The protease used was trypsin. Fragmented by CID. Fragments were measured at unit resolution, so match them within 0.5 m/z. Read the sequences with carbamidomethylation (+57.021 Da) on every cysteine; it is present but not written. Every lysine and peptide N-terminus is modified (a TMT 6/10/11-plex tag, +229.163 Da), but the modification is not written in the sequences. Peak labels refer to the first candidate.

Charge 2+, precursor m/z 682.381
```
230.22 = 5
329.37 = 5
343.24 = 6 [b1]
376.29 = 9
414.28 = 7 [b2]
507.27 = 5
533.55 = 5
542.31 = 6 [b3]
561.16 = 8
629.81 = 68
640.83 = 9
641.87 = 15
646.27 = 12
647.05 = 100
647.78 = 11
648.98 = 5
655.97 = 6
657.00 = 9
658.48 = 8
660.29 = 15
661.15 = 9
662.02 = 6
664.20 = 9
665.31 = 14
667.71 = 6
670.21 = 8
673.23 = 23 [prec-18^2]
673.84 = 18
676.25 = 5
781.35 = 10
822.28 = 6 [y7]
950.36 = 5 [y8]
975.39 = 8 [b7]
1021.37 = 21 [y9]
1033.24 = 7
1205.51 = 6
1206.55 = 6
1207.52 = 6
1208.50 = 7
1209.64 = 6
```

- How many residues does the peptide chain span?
  10 residues in total.

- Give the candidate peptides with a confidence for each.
  LAQCSSVTIR
Confidence: near certain, 99%
Lower-ranked matches: none

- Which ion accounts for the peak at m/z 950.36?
  Peak m/z 950.36 -> y8: the last 8 residues (QCSSVTIR), charge 1+.

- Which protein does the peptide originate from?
  Diacylglycerol kinase gamma (Dgkg, Q91WG7), residues 727 to 736.

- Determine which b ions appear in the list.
  b1, b2, b3 and b7.

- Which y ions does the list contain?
  y7, y8 and y9.